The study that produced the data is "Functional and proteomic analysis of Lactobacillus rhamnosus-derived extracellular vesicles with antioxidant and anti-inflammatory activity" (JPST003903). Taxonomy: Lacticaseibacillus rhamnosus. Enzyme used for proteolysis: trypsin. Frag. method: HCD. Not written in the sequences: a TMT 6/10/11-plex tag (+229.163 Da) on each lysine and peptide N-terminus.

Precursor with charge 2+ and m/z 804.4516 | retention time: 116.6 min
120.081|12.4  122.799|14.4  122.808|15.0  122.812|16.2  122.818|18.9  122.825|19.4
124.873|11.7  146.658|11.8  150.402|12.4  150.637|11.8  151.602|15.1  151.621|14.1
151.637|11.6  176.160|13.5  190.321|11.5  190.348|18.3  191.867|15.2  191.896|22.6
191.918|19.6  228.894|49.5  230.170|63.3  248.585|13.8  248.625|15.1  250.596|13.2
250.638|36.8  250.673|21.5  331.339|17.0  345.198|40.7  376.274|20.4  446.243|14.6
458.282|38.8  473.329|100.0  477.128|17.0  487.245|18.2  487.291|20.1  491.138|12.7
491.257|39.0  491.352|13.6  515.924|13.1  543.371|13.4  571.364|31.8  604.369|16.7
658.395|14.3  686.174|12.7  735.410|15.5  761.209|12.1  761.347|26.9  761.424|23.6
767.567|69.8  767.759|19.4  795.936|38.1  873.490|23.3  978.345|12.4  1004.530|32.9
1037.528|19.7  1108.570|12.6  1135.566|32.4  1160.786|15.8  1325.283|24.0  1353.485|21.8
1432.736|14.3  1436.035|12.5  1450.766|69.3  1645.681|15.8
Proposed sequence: DLLSNTMMPK
Conf.: confident
Precursor mass error: +3.6 ppm | Intensity explained: 34% | Cleavages seen: 8 of 9 | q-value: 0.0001 | Protein match: DNA-binding protein (BWR10_07630, A0A0D6U4S3)
Fragment annotation: y(1)+ = 376.27, y(2)+ = 473.33, y(3)+ = 604.37, y(4)+ = 735.41, y(7)+ = 1037.53, b(1)+ = 345.20, b(2)+ = 458.28, b(3)+ = 571.36, b(4)+ = 658.40, b(6)+ = 873.49, b(7)+ = 1004.53, b(8)+ = 1135.57, a(3)+ = 543.37, precursor-NH3++ = 795.94, whole tag = 230.17